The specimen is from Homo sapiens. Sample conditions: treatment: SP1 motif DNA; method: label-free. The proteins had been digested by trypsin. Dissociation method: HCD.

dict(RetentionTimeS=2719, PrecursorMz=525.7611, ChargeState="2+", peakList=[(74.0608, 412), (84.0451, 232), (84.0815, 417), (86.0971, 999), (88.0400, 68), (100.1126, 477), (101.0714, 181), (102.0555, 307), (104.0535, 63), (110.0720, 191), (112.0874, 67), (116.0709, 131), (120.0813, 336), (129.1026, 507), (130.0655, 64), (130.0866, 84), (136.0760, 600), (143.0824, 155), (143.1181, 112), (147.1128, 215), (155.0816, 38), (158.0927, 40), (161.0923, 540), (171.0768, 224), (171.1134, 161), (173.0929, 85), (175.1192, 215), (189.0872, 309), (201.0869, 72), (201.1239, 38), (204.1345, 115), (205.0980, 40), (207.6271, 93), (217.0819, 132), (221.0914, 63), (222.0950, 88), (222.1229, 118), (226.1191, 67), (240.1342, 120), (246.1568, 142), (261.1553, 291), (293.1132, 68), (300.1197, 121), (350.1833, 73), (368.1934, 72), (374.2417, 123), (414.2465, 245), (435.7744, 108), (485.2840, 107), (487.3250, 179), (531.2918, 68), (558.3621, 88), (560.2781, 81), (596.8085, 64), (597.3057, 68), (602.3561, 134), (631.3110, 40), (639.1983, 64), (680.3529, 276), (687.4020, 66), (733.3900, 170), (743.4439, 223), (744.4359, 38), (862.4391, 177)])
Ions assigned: 74.0608 (a1), 84.0451 (imm E-H2O), 84.0815 (imm K-NH3), 86.0971 (imm L/I), 88.0400 (imm D), 102.0555 (imm E), 104.0535 (imm M), 129.1026 (y1-H2O), 130.0866 (y1-NH3), 147.1128 (y1), 161.0923 (a2), 171.0768 (b2-H2O), 189.0872 (b2), 261.1553 (y2), 300.1197 (b3-H2O), 374.2417 (y3), 487.3250 (y4), 602.3561 (y5), 733.3900 (y6), 862.4391 (y7)
Match: TSEMDLINK
Match probability: 99%
Alternative assignments: -
Modifications: none
Explained intensity: 49%
Cleavages seen: 7 of 8
Protein match: Chromodomain-helicase-DNA-binding protein 6 (CHD6, Q8TD26)
Location: 1436-1444
Organism: Homo sapiens
Precursor neutral mass: 1049.508 Da